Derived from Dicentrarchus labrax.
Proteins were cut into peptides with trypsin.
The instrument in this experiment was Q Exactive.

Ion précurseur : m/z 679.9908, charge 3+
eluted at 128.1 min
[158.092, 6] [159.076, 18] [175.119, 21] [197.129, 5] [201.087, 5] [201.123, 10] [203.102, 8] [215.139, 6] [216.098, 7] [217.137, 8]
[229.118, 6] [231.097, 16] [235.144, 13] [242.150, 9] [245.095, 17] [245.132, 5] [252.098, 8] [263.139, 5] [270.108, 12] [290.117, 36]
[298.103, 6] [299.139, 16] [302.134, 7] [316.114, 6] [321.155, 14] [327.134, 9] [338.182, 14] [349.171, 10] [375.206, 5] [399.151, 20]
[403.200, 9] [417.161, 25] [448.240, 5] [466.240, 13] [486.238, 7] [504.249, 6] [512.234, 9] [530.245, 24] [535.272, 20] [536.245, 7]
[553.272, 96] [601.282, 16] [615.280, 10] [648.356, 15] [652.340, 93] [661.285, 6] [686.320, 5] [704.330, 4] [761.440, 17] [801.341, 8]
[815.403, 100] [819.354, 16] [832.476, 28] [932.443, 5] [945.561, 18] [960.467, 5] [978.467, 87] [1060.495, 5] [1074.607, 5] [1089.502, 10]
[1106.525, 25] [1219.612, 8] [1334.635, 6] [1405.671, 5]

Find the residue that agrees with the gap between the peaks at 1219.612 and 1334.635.
Gap 115.023: aspartate (D), residue mass 115.027.

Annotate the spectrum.
175.119	y1
338.182	y2
466.240	y3
553.272	y4
652.340	y5
815.403	y6
978.467	y7
1106.525	y8
1219.612	y9
1334.635	y10
1405.671	y11
159.076	b2
290.117	b3
403.200	b4
504.249	b5
704.330	b7
819.354	b8
932.443	b9
1060.495	b10
158.092	y1-NH3
321.155	y2-NH3
536.245	y4-NH3
1089.502	y8-NH3
486.238	b5-H2O
615.280	b6-H2O
686.320	b7-H2O
801.341	b8-H2O
375.206	a4
197.129	internal LT-H2O
201.087	internal EA
201.123	internal DL-CO
203.102	internal TE-CO
215.139	internal LT
216.098	internal SQ
217.137	internal ML-CO
229.118	internal DL
231.097	internal TE
235.144	internal YV-CO
242.150	internal LQ
245.132	internal ML
263.139	internal YV
298.103	internal EAD-H2O
299.139	internal YY-CO
302.134	internal TEA
316.114	internal EAD
327.134	internal YY
417.161	internal TEAD

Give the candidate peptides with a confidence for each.
SAMLTEADLQYYVSQYR (very strong)

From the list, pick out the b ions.
b2, b3, b4, b5, b7, b8, b9 and b10.

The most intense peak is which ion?
At m/z 815.403 the ion is y6, which denotes the last 6 residues (YVSQYR), charge 1+.